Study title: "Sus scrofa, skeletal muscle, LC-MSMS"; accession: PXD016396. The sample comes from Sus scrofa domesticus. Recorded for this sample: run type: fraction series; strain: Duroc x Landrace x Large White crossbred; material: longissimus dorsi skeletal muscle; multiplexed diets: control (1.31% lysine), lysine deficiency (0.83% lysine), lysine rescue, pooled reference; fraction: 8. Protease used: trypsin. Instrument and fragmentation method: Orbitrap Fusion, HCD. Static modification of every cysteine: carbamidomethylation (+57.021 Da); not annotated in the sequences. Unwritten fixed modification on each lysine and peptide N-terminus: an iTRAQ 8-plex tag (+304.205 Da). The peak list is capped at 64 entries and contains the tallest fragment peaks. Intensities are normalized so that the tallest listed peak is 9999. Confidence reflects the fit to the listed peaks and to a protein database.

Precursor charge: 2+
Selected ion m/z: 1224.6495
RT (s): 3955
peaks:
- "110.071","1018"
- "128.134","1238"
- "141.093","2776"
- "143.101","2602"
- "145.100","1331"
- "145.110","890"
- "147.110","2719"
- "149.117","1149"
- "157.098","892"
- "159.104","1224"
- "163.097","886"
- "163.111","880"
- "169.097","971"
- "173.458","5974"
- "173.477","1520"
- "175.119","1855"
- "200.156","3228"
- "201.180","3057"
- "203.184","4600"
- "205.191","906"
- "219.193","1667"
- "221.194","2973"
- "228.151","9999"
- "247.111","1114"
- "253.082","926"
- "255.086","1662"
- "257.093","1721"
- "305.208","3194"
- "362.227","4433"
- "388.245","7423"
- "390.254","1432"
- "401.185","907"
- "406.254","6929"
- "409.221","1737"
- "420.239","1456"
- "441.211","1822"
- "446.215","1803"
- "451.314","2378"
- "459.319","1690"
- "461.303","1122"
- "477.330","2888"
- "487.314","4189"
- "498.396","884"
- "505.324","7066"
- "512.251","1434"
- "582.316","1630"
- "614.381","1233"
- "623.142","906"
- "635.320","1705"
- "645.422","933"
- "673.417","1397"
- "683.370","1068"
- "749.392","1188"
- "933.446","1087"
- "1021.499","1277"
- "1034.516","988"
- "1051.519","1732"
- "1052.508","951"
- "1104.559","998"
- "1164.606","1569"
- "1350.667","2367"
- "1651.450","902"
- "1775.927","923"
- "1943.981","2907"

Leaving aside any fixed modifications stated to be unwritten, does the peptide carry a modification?
No modification to report.

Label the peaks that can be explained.
505.324 -> b2; 406.254 -> b1; 487.314 -> b2-H2O; 1943.981 -> y17; 477.330 -> a2; 1350.667 -> y11; 175.119 -> y1; 409.221 -> y3; 1051.519 -> y9; 635.320 -> y5; 1164.606 -> y10; 673.417 -> b4; 645.422 -> a4; 1775.927 -> y15

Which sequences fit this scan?
TVPAPTNLWISEVTPESFR
Conf.: 99%
Also possible: none

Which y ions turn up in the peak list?
y1, y3, y5, y9, y10, y11, y15 and y17.

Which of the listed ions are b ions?
b1, b2 and b4.